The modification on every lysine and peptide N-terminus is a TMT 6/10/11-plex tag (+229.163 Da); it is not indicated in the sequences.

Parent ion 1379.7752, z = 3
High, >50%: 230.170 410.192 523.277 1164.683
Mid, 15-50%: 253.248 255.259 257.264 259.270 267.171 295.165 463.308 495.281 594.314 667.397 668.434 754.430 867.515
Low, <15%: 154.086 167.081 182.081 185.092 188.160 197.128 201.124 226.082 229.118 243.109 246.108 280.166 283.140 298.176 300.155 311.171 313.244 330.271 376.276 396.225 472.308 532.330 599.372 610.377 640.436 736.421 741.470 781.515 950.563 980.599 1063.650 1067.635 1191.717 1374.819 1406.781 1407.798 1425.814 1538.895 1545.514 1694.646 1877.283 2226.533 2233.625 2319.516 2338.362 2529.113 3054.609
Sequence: VLDLAIPVNRPGQIQSFLLPGNQNQQSILSGFSK - 90%
Modifications: only the fixed ones
Chemical formula: C181[13C]8H308N48[15N]2O53
Monoisotopic mass: 4136.3152 Da
Taxon: Pisum sativum
Observed mass: 4136.304 Da
Fragment matches:
230.170  whole tag
376.276  y1
463.308  y2
610.377  y3
667.397  y4
736.421  y5-H2O
741.470  b5
754.430  y5
867.515  y6
980.599  y7
1067.635  y8
1407.798  b24 2+

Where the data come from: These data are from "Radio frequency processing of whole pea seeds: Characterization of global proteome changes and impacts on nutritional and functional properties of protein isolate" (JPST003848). Sample: Lathyrus oleraceus subsp. oleraceus. The sample: material: seed protein isolate. Digestion was done with trypsin. The mass spectrometer was Q Exactive.